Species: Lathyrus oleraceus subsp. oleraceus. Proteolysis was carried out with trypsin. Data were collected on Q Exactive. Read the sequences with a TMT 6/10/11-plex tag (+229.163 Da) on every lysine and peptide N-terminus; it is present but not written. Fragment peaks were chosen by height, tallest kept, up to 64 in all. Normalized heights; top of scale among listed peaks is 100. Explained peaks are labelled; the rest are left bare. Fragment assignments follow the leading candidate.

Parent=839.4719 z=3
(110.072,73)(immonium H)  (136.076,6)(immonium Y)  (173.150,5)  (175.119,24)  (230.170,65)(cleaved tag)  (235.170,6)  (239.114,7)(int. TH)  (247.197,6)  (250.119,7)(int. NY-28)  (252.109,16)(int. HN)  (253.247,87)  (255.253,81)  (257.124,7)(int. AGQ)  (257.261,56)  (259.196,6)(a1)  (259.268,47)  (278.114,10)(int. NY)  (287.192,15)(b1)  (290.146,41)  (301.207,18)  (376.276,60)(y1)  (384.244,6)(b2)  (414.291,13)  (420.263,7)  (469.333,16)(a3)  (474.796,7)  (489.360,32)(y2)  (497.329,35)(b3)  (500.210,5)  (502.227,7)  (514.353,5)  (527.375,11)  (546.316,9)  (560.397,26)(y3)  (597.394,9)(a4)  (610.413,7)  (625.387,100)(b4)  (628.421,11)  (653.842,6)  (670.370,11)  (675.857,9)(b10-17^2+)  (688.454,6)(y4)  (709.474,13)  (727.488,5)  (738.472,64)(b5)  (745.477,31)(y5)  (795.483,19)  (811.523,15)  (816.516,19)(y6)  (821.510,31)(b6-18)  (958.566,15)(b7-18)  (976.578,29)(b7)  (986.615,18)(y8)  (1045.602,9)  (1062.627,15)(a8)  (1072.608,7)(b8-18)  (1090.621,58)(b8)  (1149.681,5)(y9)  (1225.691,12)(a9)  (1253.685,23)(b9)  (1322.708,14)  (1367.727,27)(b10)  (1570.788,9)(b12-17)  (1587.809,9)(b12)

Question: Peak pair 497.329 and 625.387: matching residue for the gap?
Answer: Observed difference: 128.058. Matching residue: glutamine (Q). Residue mass: 128.059.

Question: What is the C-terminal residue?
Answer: Residue: lysine (K).

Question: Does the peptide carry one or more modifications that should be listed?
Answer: No, nothing to report.

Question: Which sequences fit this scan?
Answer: GPIQLTHNYNYGLAGQAIK 0.99